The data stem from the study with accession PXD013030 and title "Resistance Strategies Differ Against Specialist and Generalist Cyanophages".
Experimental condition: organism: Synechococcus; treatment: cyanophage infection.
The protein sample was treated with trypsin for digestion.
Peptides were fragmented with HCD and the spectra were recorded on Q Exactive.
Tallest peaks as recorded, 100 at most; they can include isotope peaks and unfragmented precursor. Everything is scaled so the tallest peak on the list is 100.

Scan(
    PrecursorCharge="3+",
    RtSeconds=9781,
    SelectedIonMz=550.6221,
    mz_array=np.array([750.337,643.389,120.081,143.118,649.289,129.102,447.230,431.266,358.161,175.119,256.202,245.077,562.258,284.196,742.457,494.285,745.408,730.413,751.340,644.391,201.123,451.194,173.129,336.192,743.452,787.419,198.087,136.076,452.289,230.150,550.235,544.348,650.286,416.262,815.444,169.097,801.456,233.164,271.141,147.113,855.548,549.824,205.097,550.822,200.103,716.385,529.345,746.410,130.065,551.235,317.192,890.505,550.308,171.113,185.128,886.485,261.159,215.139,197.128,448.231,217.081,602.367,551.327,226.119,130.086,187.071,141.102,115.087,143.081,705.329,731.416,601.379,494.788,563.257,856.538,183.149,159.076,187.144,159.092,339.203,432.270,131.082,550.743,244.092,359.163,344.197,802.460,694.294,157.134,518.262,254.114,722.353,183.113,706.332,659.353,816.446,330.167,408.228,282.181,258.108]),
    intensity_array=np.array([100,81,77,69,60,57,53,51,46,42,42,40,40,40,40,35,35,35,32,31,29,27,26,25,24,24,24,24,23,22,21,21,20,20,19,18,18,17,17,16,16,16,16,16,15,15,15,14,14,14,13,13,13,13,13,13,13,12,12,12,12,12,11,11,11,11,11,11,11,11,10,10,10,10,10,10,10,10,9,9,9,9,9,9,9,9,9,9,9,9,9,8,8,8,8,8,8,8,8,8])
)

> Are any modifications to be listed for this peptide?
The answer is yes: carbamidomethylation on the N-terminus.

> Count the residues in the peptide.
A total of 15 residues.

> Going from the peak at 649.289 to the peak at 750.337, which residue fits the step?
Measured gap 101.048 versus residue mass 101.048: a match to threonine (T).

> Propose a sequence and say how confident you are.
(+57.02)-IIFLGEAVTSDSANR (0.90)

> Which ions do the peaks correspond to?
750.337 is y7, 120.081 is F immonium, 143.118 is a1, 649.289 is y6, 447.230 is y4, 431.266 is b3, 175.119 is y1, 256.202 is a2, 562.258 is y5, 284.196 is b2, 730.413 is b6, 751.340 is y7 13C, 544.348 is b4, 801.456 is b7, 171.113 is b1, 448.231 is y4 13C, 731.416 is b6 13C, 563.257 is y5 13C, 432.270 is b3 13C, 802.460 is b7 13C, 258.108 is int GEA

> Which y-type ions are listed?
y1, y4, y5, y6 and y7.